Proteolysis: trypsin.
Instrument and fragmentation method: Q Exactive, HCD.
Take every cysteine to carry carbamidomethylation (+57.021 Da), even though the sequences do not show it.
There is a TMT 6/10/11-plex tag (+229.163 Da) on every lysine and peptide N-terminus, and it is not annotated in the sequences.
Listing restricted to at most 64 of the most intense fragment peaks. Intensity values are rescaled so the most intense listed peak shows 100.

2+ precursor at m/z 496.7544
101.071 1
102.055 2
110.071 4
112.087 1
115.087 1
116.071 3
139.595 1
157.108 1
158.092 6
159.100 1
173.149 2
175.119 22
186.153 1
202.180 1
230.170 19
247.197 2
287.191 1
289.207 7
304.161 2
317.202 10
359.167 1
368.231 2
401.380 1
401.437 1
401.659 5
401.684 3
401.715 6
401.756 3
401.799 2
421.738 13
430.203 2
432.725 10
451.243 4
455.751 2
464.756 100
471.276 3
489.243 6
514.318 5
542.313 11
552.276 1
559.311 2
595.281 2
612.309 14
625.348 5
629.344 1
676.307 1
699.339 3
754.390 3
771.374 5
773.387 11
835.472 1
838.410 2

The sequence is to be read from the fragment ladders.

The precursor at m/z 496.7544 with charge 2+ has a neutral mass of 991.494 Da.

y fragments, read from the C-terminus, starting with one water and one proton (19.018):
y1 175.119: +156.101 = R
y2 304.161: +129.042 = E
y ion 676.307: +372.146 = a mass that would fit W + W
Going from the last y ion to the whole peptide (MH+): 316.19 = S with the terminal +229.16

b ions, from the N-terminus, starting at a proton (1.007):
b1 317.202: +316.195 = S with the terminal +229.16
b3 471.276: +154.074 = a gap, perhaps G + P
b4 542.313: +71.037 = A
Difference between MH+ less water and the last b ion: 432.18 = an unassigned stretch

From b 542.313, y 304.161 and the neutral mass: 147.03 = M(+15.99)

Partial sequence: S<gap 154.074>AM(+15.99)ER.

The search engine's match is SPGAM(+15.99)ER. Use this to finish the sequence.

154.074 Da is PG, whose residues add up to 154.074.
The whole peptide comes to 991.496 Da, against 991.494 measured.

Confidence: firm
Peak labels:
- 175.119: y1
- 304.161: y2
- 676.307: y6
- 317.202: b1
- 471.276: b3
- 542.313: b4
- 157.108: y1-H2O
- 158.092: y1-NH3
- 612.309: y6-CH4SO
- 625.348: b5-CH4SO
- 754.390: b6-CH4SO
- 289.207: a1
- 514.318: a4
- 464.756: precursor-CH4SO²⁺
- 102.055: E immonium
- 112.087: R-NH3 immonium
- 230.170: whole tag